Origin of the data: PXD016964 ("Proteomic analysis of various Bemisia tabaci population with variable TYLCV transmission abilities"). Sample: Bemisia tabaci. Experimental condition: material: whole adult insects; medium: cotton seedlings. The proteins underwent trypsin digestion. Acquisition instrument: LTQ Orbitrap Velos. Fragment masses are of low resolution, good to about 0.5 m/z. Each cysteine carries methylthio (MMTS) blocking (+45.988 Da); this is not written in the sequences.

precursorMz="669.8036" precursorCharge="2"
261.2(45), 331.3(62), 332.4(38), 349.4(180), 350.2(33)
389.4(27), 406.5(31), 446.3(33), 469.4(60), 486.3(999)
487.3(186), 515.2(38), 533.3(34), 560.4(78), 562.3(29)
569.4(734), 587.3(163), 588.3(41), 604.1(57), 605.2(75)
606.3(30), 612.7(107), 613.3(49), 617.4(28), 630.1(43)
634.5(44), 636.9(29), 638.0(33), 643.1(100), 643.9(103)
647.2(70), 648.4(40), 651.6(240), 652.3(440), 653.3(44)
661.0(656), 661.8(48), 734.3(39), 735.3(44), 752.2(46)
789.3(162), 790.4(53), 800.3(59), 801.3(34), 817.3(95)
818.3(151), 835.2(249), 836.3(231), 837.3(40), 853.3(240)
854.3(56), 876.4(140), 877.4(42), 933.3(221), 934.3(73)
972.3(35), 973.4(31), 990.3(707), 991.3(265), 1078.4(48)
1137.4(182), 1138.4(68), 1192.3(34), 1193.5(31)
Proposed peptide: NSFGGSDSTPQNK, strong, 90%
PTMs: none; Calculated monoisotopic mass: 1337.5848 Da; Mass error: +5.9 ppm; Explained intensity: 68%; Bonds covered: 10 of 12; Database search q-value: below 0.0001; Protein: LisH domain-containing protein (BEMITA_LOCUS6322, A0A9P0G3R0); Protein positions: 726-738; Taxon: Bemisia tabaci; Neutral mass: 1337.593 Da
Fragment annotation: y2 at 261.2 | y4 at 486.3 | y4 isotope at 487.3 | b6-NH3 at 533.3 | y11++ at 569.4 | y5 at 587.3 | y5 isotope at 588.3 | y12++ at 612.7 | b7-H2O at 647.2 | precursor-H2O++ at 661.0 | b8-H2O at 734.3 | b8-NH3 at 735.3 | b8 at 752.2 | y7 at 789.3 | y7 isotope at 790.4 | b9-H2O at 835.2 | b9 at 853.3 | b9 isotope at 854.3 | y8 at 876.4 | y8 isotope at 877.4 | y9 at 933.3 | y9 isotope at 934.3 | y10 at 990.3 | y10 isotope at 991.3 | b11 at 1078.4 | y11 at 1137.4 | y11 isotope at 1138.4 | b12 at 1192.3 | b12 isotope at 1193.5